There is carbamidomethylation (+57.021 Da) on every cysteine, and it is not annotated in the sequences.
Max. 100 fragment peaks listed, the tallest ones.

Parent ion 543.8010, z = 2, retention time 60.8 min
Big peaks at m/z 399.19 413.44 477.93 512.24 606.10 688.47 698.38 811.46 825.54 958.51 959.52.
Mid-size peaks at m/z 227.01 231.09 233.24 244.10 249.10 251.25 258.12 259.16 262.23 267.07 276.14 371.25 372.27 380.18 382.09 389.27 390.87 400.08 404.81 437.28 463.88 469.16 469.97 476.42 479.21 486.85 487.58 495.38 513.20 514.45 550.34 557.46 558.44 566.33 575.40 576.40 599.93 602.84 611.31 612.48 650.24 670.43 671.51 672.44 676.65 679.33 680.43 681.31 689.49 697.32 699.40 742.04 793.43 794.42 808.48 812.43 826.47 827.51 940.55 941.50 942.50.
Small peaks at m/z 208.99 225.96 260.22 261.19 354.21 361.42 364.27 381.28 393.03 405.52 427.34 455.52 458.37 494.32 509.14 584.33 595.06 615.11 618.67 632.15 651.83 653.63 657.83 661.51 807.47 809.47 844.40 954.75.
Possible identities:
- KFLSVLHEN, probability 99%
Modifications: none; Molecular formula: C50H79N13O14; Precursor error: +0.5 ppm; Share of listed intensity explained: 65%; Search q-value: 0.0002; Protein's organism: Schizosaccharomyces pombe; Observed mass: 1085.587 Da; Residues the ladder does not order: none
Fragment matches:
244.10  y2-H2O
258.12  b2-H2O
262.23  y2
276.14  b2
371.25  b3-H2O
389.27  b3
399.19  y3
400.08  y3 isotope
413.44  b7^2+
458.37  b4-H2O
476.42  b4
477.93  b8^2+
494.32  y4-H2O
512.24  y4
513.20  y4 isotope
557.46  b5-H2O
575.40  b5
576.40  b5 isotope
611.31  y5
612.48  y5 isotope
670.43  b6-H2O
671.51  b6-NH3
672.44  b6-NH3 isotope
688.47  b6
689.49  b6 isotope
698.38  y6
699.40  y6 isotope
793.43  y7-H2O
794.42  y7-NH3
807.47  b7-H2O
808.48  b7-NH3
809.47  b7-NH3 isotope
811.46  y7
812.43  y7 isotope
825.54  b7
826.47  b7 isotope
940.55  y8-H2O
941.50  y8-NH3
942.50  y8-NH3 isotope
958.51  y8
959.52  y8 isotope

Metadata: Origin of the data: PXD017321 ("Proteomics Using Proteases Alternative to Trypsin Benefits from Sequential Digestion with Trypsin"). The sample was sourced from Schizosaccharomyces pombe OY26. The sample: strain: oy26; material: whole cell lysate; extract: in-gel digest with GluC. Proteins were subjected to digestion with Glu-C. For these measurements the instrument was LTQ Orbitrap Elite and fragmentation was done by CID. Fragment masses are of low resolution, good to about 0.5 m/z.